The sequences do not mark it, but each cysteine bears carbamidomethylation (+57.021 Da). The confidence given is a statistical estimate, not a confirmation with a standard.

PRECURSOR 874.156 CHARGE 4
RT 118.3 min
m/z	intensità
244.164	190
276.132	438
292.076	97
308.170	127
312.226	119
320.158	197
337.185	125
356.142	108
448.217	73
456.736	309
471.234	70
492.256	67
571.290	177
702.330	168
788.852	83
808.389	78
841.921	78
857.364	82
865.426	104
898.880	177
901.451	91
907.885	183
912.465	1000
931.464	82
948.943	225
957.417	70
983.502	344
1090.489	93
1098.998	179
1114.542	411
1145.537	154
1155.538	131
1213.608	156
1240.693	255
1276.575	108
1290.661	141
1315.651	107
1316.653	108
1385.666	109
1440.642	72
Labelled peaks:
571.29 → y5+
702.33 → y6+
912.47 → y8+
456.74 → y8++
983.50 → y9+
492.26 → y9++
1114.54 → y10+
1213.61 → y11+
320.16 → b3+
448.22 → b4+
276.13 → int. FQ
356.14 → int. PEE
Ranked matches:
* TAFQPEETSTQEFHVDETTTVMAPLMTHTGR via the M+1 peak, probability 85%
PTMs: none | Elemental formula: C149H230N40O53S2 | Taxon: Sparus aurata | Residues the ladder does not order: T1-F3, P5-T20, P24-L25, T27-R31

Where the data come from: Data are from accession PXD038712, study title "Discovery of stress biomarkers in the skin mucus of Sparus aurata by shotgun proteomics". Organism: Sparus aurata. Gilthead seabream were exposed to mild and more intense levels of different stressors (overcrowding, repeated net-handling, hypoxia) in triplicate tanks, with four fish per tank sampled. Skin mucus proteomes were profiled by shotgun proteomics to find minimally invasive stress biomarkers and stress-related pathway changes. Sample conditions: material: skin mucus; treatment: hypoxia. Digestion enzyme: trypsin. Acquisition instrument: Q Exactive.